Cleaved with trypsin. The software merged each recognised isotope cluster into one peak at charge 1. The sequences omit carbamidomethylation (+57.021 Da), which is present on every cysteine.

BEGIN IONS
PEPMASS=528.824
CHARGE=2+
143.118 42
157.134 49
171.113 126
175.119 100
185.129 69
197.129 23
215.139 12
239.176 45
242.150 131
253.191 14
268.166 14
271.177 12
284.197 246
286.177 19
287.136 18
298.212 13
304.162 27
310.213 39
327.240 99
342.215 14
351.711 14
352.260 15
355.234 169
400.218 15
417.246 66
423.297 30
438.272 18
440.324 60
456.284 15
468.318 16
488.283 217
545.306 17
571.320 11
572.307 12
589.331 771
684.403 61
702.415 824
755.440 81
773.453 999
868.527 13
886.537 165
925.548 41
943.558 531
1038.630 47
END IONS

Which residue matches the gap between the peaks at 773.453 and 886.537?
Observed difference: 113.084. Matching residue: leucine or isoleucine (L/I). Residue mass: 113.084.

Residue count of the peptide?
A total of 10 residues.

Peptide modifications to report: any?
None.

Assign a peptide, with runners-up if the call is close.
LGLALTALER
ID confidence: near certain
Lower-ranked matches: nothing close

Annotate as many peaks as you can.
| m/z | ion |
|---|---|
| 143.118 | a2 |
| 157.134 | LA-28 internal |
| 171.113 | b2 |
| 175.119 | y1 |
| 185.129 | LA internal |
| 197.129 | LT-18 internal |
| 215.139 | LT internal |
| 242.150 | GLA internal |
| 268.166 | ALT-18 internal |
| 284.197 | b3 |
| 286.177 | ALT internal |
| 287.136 | y2-17 |
| 298.212 | LAL internal |
| 304.162 | y2 |
| 327.240 | a4 |
| 351.711 | y6^2+ |
| 355.234 | b4 |
| 400.218 | y3-17 |
| 417.246 | y3 |
| 440.324 | a5 |
| 468.318 | b5 |
| 488.283 | y4 |
| 571.320 | y5-18 |
| 572.307 | y5-17 |
| 589.331 | y5 |
| 684.403 | y6-18 |
| 702.415 | y6 |
| 755.440 | y7-18 |
| 773.453 | y7 |
| 868.527 | y8-18 |
| 886.537 | y8 |
| 925.548 | y9-18 |
| 943.558 | y9 |